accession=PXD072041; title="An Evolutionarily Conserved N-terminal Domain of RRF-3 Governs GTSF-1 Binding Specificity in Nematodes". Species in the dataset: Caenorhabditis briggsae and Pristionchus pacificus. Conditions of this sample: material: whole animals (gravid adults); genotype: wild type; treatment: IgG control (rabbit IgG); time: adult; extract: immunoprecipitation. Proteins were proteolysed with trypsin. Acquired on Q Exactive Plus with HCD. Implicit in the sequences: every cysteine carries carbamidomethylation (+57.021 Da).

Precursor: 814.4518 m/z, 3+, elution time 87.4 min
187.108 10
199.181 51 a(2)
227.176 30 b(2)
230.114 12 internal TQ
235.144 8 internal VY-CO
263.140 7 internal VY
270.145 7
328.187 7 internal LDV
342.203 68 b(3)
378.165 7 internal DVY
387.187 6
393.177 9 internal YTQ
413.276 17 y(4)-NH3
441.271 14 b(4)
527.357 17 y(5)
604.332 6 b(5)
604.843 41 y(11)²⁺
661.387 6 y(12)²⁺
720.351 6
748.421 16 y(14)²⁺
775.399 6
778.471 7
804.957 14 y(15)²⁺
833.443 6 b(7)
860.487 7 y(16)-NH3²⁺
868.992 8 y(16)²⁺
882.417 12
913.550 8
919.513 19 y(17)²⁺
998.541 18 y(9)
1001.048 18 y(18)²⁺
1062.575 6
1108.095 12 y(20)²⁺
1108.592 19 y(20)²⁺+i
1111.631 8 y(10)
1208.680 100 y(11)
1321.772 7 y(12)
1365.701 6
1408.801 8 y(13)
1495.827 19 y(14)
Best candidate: LLDVYTQISSLPLGYNHPALVK [high, 99%]
Modified residues: none
Molecular formula: C114H181N27O32
Matched intensity: 89%
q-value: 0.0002
Source protein: Gta-1 (WBGene00108716, A0A2A6BWS0)
Protein positions: 85-106
Protein's organism: Pristionchus pacificus
Measured neutral mass: 2440.334 Da
Stretches of unproven order: G14-H17, P18-K22